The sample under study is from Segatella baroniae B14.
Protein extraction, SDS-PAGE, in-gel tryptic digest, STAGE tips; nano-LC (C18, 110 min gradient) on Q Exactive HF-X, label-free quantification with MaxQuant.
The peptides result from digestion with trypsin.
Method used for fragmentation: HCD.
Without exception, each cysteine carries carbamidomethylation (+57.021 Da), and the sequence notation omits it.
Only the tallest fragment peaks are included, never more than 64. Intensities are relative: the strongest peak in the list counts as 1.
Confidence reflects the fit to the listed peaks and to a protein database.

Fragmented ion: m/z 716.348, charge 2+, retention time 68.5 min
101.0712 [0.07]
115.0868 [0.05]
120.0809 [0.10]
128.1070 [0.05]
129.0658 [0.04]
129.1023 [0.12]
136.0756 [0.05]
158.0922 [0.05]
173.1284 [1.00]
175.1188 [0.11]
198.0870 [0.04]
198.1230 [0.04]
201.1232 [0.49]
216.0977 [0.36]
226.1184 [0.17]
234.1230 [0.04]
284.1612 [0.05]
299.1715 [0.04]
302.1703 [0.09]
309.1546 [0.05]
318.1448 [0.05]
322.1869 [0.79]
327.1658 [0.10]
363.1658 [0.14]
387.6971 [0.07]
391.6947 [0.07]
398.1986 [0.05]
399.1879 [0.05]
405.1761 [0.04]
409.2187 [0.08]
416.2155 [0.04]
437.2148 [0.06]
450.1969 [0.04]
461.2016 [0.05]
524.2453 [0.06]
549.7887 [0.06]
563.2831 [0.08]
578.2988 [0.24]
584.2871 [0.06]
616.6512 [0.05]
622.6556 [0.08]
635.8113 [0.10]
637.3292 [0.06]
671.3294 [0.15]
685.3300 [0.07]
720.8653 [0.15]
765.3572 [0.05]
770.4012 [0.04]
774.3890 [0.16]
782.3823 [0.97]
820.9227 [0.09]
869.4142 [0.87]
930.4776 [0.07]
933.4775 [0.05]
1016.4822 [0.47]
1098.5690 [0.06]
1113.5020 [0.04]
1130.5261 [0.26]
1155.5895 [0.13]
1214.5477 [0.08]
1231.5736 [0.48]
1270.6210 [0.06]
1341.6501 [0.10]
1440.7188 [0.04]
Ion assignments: 175.1188 -> y1 +R | 322.1869 -> y2 +F | 437.2148 -> y3 +D | 584.2871 -> y4 +F | 685.3300 -> y5 +T | 782.3823 -> y6 +P | 391.6947 -> y6++ | 869.4142 -> y7 +S | 1016.4822 -> y8 +F | 1130.5261 -> y9 +N | 1231.5736 -> y10 +T | 201.1232 -> b2 +TV | 302.1703 -> b3 +T | 416.2155 -> b4 +N | 563.2831 -> b5 +F | 158.0922 -> y1-NH3 | 765.3572 -> y6-NH3 | 1113.5020 -> y9-NH3 | 1214.5477 -> y10-NH3 | 284.1612 -> b3-H2O | 398.1986 -> b4-H2O | 399.1879 -> b4-NH3 | 173.1284 -> a2 | 198.0870 -> TN-H2O internal | 216.0977 -> TN internal | 363.1658 -> TNF internal | 450.1969 -> TNFS internal | 461.2016 -> PTFD internal | 120.0809 -> Imm-F
Best match: TVTNFSPTFDFR, probability 99%
PTMs: none
Chemical formula: C66H94N16O20
Calculated mass: 1430.6830 Da
Backbone bonds with an ion: 10 of 11
Source protein: Outer membrane protein beta-barrel domain-containing protein (PBR_1803, D8DUQ2)
Protein positions: 534-545
Neutral mass: 1430.681 Da
Residues whose order the peaks leave open: T1-V2
Probable co-eluting peptide: LGIPQTVVADGPAGVHIDAYR, 3+, precursor 717.05. Ions: 409.2187 -> y3 | 524.2453 -> y4 | 637.3292 -> y5 | 774.3890 -> y6 | 930.4776 -> y8 | 1098.5690 -> y10 | 1155.5895 -> y11 | 1270.6210 -> y12 | 1341.6501 -> y13 | 1440.7188 -> y14